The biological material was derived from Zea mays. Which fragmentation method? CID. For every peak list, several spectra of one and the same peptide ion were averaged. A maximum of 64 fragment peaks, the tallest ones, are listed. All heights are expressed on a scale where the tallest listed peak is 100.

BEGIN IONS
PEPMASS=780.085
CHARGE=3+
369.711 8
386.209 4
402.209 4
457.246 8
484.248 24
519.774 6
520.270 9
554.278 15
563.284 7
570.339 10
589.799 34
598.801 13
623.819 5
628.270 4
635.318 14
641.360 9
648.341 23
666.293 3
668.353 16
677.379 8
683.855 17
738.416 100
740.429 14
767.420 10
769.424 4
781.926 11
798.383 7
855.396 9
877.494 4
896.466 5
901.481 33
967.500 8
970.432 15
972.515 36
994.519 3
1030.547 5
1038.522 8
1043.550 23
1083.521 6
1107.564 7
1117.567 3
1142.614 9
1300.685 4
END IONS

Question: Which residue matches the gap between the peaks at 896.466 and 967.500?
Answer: Observed difference: 71.034. Matching residue: alanine (A). Residue mass: 71.037.

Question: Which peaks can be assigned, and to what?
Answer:
| m/z | ion |
|---|---|
| 369.71 | y7²⁺ |
| 386.21 | y3 |
| 457.25 | y4 |
| 641.36 | y6 |
| 668.35 | b7 |
| 738.42 | y7 |
| 767.42 | b8 |
| 896.47 | b9 |
| 901.48 | y8 |
| 967.50 | b10 |
| 972.52 | y9 |
| 1038.52 | b11 |
| 1043.55 | y10 |
| 1107.56 | b12-H2O |
| 1142.61 | y11 |
| 1300.69 | y13 |

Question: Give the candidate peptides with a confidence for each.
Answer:
* PISADALVEAASAVAAYPAIAPNR - secure

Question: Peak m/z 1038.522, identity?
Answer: The peak at m/z 1038.522 comes from b11, that is, the first 11 residues (PISADALVEAA), charge 1+.

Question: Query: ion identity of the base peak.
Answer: m/z 738.416 = y7; the last 7 residues (PAIAPNR), charge 1+.

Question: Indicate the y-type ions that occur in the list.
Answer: y3, y4, y6, y7, y8, y9, y10, y11 and y13.

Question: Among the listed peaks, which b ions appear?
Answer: b7, b8, b9, b10 and b11.